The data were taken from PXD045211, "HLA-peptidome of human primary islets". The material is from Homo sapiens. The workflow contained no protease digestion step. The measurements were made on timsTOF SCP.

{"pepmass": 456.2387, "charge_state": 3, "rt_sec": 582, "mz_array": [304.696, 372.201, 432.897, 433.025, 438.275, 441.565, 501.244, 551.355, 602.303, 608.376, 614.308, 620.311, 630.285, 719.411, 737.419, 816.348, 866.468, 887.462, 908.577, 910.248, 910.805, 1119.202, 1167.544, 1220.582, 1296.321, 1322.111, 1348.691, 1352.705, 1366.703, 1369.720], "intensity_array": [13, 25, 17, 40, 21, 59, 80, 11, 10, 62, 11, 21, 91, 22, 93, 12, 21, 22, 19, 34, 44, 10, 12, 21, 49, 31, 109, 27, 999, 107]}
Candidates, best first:
1. RNTEEEGLKYK 0.99
Formula: C58H95N17O21
Calculated mass: 1365.6888 Da
Mass error: +4.0 ppm
Bond coverage: 7 of 10
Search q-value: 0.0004
Residues whose order the peaks leave open: R1-T3, K9-Y10
Assigned peaks: y5++ = 304.696, b3 = 372.201, y3 = 438.275, b4 = 501.244, y4 = 551.355, y5 = 608.376, b5 = 630.285, y6-H2O = 719.411, y6 = 737.419, b7 = 816.348, y7 = 866.468, b10 = 1220.582, parent = 1366.703